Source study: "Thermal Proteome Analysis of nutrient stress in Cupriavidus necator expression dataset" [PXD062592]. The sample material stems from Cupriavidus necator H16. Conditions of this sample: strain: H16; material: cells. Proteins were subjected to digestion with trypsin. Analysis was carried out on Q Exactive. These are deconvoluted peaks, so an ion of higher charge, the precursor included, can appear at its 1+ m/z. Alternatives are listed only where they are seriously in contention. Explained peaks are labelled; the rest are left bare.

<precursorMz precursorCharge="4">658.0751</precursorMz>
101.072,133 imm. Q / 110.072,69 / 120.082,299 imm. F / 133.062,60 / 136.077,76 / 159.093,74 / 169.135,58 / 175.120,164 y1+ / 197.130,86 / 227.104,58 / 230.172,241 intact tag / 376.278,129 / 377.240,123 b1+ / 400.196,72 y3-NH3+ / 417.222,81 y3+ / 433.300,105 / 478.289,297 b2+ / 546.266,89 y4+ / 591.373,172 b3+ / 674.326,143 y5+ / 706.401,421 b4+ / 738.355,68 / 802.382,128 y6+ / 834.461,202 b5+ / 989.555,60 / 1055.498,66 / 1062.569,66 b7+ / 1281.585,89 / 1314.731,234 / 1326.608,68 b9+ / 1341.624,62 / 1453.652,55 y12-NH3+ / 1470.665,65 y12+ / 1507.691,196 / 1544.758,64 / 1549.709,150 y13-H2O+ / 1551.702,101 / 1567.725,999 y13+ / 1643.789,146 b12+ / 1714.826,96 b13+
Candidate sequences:
  [+229.1629]-FTIDQIDPEVFAAIQQENQR plus a calcium ion in place of two protons (+37.947 Da), site not determined, probability 90%
Protein's organism: Cupriavidus necator | Measured neutral mass: 2628.271 Da